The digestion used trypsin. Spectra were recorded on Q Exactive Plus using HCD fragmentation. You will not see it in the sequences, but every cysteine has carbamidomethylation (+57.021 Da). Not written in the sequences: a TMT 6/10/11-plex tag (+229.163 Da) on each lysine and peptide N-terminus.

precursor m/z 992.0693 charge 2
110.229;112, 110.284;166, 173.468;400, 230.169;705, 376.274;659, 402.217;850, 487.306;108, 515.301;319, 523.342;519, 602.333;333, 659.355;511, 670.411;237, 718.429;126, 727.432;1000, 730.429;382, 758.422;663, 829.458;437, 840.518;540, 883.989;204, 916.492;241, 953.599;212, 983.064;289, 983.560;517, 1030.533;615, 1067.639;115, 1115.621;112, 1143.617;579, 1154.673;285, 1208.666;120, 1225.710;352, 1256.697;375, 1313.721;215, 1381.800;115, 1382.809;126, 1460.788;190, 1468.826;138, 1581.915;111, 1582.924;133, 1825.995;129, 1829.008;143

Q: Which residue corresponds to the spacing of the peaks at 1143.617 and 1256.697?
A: The gap comes to 113.080. The residue that fits is leucine or isoleucine (L/I), residue mass 113.084.

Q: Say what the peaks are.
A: [(376.274, "y1 +K"), (523.342, "y2 +F"), (670.411, "y3 +F"), (727.432, "y4 +G"), (840.518, "y5 +I"), (953.599, "y6 +I"), (1067.639, "y7 +N"), (1154.673, "y8 +S"), (1225.710, "y9 +A"), (1381.800, "y11 +GV"), (1468.826, "y12 +S"), (1581.915, "y13 +L"), (402.217, "b2 +GD"), (515.301, "b3 +L"), (602.333, "b4 +S"), (659.355, "b5 +G"), (758.422, "b6 +V"), (829.458, "b7 +A"), (916.492, "b8 +S"), (1030.533, "b9 +N"), (1143.617, "b10 +I"), (1256.697, "b11 +I"), (1313.721, "b12 +G"), (1460.788, "b13 +F"), (487.306, "a3"), (730.429, "a6"), (1115.621, "a10"), (983.064, "prec-H2O 2+"), (983.560, "prec-NH3 2+"), (230.169, "intact tag"), (1382.809, "y11 13C"), (1582.924, "y13 13C")]

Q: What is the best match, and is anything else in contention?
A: GDLSGVASNIIGFFK
Posterior probability: 0.99

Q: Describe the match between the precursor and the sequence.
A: From the calculated m/z, 992.0694, an error of -0.1 ppm follows.